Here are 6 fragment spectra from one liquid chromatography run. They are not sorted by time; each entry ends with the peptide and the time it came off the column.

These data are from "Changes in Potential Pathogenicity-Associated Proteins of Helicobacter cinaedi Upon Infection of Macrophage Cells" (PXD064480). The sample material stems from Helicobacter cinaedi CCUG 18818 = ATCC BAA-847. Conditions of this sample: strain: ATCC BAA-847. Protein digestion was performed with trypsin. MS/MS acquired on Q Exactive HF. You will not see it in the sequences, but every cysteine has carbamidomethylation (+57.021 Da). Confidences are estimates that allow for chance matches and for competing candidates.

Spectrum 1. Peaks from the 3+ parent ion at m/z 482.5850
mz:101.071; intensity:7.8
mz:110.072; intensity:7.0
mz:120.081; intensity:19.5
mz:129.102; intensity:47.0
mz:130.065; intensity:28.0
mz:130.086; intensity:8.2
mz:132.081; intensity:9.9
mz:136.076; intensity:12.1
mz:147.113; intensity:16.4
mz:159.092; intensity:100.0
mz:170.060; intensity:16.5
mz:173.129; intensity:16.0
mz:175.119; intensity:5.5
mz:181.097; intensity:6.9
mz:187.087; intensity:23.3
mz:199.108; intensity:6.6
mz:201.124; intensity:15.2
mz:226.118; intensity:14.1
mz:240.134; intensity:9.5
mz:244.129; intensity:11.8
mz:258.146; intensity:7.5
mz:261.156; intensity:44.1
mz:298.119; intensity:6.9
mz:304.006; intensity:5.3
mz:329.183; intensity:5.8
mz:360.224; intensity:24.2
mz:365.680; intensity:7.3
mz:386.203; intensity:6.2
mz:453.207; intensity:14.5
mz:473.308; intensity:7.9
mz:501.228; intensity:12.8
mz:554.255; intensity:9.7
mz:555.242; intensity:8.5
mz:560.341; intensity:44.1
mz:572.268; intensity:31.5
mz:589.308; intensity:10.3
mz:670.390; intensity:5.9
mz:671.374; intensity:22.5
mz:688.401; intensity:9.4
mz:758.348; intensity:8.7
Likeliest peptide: KEQN(deam)AWQSLVNK (prob. 98%)
Annotation: 159.09 (immonium W); 129.10 (y1-18); 560.34 (y5); 261.16 (y2); 572.27 (b5); 360.22 (y3); 671.37 (y6-17); 147.11 (y1); 173.13 (SL-28 internal); 201.12 (SL internal); 501.23 (b4); 244.13 (y2-17); 554.26 (b5-18); 240.13 (b2-18); 688.40 (y6); 758.35 (b6); 555.24 (b5-17); 130.09 (y1-17); 473.31 (y4); 101.07 (immonium Q); 258.15 (b2); 386.20 (b3); 670.39 (y6-18); 329.18 (QSL internal)
RT: 65.3 min

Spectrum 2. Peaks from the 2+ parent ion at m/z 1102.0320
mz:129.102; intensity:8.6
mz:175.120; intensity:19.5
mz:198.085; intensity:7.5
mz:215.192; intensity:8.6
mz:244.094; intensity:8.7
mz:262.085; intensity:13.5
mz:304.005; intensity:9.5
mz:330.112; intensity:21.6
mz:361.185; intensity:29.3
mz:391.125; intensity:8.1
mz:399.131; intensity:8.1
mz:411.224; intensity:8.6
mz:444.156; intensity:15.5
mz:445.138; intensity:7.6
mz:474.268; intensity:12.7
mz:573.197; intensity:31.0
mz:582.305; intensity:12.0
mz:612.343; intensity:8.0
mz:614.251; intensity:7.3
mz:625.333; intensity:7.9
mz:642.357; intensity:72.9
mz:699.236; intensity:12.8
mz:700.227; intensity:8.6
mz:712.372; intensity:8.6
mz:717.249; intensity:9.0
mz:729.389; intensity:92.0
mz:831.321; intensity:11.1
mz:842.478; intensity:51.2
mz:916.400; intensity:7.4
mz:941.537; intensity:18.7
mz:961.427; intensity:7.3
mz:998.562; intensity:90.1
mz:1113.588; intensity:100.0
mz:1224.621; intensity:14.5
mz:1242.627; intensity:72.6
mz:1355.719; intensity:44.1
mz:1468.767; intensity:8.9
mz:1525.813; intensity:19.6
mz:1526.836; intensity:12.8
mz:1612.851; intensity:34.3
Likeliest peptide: EAM(ox)NESGLLEN(deam)GVISPALGER (prob. 99%)
Annotation: 1113.59 (y11); 729.39 (y7); 998.56 (y10); 642.36 (y6); 1242.63 (y12); 842.48 (y8); 1355.72 (y13); 1612.85 (y16); 573.20 (b5-18); 361.19 (y3); 330.11 (b3-18); 1525.81 (y15); 175.12 (y1); 941.54 (y9); 444.16 (b4-18); 1224.62 (y12-18); 262.09 (M(ox)N internal); 474.27 (y4); 831.32 (b8-17); 717.25 (b7-18); 244.09 (NE internal); 712.37 (y7-17); 391.13 (M(ox)NE internal); 625.33 (y6-17); 445.14 (b4-17); 961.43 (b9)
RT: 105.6 min

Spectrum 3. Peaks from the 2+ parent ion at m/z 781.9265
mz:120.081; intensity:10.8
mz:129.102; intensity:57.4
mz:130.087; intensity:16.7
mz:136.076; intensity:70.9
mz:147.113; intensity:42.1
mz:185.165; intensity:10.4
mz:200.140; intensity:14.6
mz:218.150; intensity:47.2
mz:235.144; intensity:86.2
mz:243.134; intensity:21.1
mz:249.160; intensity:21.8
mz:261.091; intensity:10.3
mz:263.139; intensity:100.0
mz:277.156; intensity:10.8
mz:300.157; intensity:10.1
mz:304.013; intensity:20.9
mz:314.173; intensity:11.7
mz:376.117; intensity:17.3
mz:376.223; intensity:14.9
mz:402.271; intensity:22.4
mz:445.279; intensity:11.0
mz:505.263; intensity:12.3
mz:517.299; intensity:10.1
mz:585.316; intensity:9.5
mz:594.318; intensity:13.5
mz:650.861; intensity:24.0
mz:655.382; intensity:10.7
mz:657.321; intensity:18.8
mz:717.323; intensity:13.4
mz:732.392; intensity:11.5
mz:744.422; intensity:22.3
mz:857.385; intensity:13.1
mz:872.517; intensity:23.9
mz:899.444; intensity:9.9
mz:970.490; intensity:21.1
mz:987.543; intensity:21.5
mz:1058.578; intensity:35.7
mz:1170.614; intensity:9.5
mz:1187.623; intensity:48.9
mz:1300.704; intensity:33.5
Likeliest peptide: VYIEADKNLN(deam)ALAK (prob. 95%)
Annotation: 263.14 (b2); 235.14 (a2); 136.08 (immonium Y); 129.10 (y1-18); 1187.62 (y11); 218.15 (y2); 147.11 (y1); 1058.58 (y10); 1300.70 (y12); 650.86 (y12^2); 872.52 (y8); 402.27 (y4); 744.42 (y7); 249.16 (YI-28 internal); 987.54 (y9); 243.13 (IE internal); 130.09 (y1-17); 376.22 (b3); 200.14 (y2-18); 594.32 (y11^2); 505.26 (b4); 314.17 (IEA internal); 732.39 (y13^2); 277.16 (YI internal); 300.16 (LN(deam)A internal); 517.30 (y5); 585.32 (y11-18^2); 1170.61 (y11-17)
RT: 73.8 min

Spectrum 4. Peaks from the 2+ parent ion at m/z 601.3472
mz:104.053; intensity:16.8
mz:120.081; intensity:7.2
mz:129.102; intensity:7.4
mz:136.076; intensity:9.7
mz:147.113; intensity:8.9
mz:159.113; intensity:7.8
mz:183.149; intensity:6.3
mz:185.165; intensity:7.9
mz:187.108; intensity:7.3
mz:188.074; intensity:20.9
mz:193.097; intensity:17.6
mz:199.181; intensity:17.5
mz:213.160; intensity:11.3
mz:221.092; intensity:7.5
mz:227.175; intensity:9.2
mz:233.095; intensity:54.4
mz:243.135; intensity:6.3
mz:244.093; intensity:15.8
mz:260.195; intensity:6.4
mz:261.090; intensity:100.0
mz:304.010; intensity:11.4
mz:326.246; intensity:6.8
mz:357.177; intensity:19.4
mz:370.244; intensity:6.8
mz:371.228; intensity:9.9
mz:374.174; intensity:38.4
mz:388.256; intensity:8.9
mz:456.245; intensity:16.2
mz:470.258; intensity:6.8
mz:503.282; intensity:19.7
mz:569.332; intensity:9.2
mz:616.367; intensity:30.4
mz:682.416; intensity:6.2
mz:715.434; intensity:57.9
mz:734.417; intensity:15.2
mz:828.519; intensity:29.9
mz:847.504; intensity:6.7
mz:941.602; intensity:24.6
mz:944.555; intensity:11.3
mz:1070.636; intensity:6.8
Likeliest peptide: MELIVLN(deam)QIK (prob. 99%)
Annotation: 261.09 (b2); 715.43 (y6); 233.10 (a2); 374.17 (b3); 616.37 (y5); 828.52 (y7); 941.60 (y8); 503.28 (y4); 357.18 (LN(deam)Q internal); 199.18 (LI-28 internal); 104.05 (immonium M); 456.25 (VLN(deam)Q internal); 244.09 (N(deam)Q internal); 213.16 (IV internal); 371.23 (y3-17); 227.18 (LI internal); 388.26 (y3); 147.11 (y1); 185.17 (IV-28 internal); 129.10 (y1-18); 470.26 (LN(deam)QI internal); 370.24 (y3-18); 1070.64 (y9); 326.25 (LIV internal); 260.20 (y2); 243.14 (EL internal)
RT: 111.6 min

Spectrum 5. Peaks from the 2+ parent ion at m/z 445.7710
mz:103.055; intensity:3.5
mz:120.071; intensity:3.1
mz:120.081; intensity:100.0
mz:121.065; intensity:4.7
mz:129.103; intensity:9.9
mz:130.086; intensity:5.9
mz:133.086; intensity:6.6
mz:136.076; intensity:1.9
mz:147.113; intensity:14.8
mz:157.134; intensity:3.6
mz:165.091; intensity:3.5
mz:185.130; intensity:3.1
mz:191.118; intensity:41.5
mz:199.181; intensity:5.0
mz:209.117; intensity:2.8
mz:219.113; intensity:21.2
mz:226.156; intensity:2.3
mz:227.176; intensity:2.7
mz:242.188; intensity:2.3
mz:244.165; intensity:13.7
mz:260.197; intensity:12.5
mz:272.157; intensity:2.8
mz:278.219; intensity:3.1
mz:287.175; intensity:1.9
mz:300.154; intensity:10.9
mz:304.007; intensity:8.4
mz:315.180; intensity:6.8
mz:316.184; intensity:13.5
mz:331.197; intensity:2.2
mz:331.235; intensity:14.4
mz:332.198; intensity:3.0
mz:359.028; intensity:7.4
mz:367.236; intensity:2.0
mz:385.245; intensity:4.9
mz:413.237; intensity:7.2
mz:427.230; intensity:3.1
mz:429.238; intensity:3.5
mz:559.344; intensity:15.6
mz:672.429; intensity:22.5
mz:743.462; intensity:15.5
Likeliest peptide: FALIN(deam)ALK (prob. 98%)
Annotation: 120.08 (immonium F); 191.12 (a2); 672.43 (y6); 219.11 (b2); 559.34 (y5); 743.46 (y7); 147.11 (y1); 331.24 (y3); 260.20 (y2); 300.15 (IN(deam)A internal); 129.10 (y1-18); 413.24 (ALIN(deam) internal); 130.09 (y1-17); 199.18 (LI-28 internal); 157.13 (AL-28 internal); 429.24 (y4-17); 185.13 (AL internal); 332.20 (b3); 227.18 (LI internal); 242.19 (y2-18)
RT: 98.1 min

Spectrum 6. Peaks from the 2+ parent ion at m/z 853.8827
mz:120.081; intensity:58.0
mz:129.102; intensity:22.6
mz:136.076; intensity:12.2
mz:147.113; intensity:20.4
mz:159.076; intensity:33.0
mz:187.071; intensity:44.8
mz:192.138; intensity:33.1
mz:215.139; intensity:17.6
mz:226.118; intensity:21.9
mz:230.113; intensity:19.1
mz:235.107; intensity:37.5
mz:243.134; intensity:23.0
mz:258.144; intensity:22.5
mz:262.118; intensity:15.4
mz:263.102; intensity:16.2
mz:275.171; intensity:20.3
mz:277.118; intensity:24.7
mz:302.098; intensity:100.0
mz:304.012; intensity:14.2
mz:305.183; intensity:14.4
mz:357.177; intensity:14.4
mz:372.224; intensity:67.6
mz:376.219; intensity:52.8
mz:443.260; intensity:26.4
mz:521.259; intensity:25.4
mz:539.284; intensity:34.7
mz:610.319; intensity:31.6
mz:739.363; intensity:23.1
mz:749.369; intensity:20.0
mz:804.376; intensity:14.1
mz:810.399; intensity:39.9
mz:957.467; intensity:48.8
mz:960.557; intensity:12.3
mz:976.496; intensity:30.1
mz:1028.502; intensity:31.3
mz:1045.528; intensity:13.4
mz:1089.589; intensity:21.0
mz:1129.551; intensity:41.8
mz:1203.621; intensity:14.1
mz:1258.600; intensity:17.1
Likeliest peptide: N(deam)ADFETAFAEAYTQK (prob. 98%)
Annotation: 302.10 (b3); 120.08 (immonium F); 376.22 (y3); 957.47 (y8); 187.07 (b2); 1129.55 (y10); 810.40 (y7); 235.11 (AY internal); 539.28 (y4); 159.08 (a2); 610.32 (y5); 1028.50 (y9); 277.12 (FE internal); 739.36 (y6); 129.10 (y1-18); 258.14 (y2-17); 147.11 (y1); 275.17 (y2); 230.11 (TQ internal); 1258.60 (y11); 263.10 (DF internal); 136.08 (immonium Y)
RT: 110.2 min